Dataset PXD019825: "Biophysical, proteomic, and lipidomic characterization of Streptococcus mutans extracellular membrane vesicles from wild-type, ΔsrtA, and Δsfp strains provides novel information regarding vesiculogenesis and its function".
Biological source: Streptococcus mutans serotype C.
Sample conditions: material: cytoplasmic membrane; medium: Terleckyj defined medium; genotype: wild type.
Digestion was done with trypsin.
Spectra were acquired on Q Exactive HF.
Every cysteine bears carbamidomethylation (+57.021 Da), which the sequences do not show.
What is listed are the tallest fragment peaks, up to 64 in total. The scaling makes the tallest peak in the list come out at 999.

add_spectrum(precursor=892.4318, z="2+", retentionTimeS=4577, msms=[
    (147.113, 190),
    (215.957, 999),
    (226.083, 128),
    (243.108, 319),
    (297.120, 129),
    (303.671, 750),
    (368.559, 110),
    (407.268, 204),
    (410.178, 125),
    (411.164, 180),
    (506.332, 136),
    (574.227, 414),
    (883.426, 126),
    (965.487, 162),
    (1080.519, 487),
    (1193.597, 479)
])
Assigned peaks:
147.113	y1 +K
407.268	y3 +FL
506.332	y4 +V
965.487	y8
1080.519	y9 +D
1193.597	y10 +I
243.108	b2 +QN
226.083	b2-NH3
297.120	b3-NH3
410.178	b4-H2O
411.164	b4-NH3
574.227	b5-NH3
883.426	precursor-H2O(2+)
Sequence: QNANYIDNETDVFLK (0.99)
Modified residues: none
Elemental formula: C78H118N20O28
Calculated mass: 1782.8424 Da
Precursor mass error: +3.7 ppm
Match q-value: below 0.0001
Protein: Cell wall-active antibiotics response LiaF-like C-terminal domain-containing protein (IGS65_009175, A0AAX1K3A8)
Species: Streptococcus mutans
Measured neutral mass: 1782.849 Da
Order not shown by the fragments: Q1-N2, A3-Y5, N8-D11, F13-L14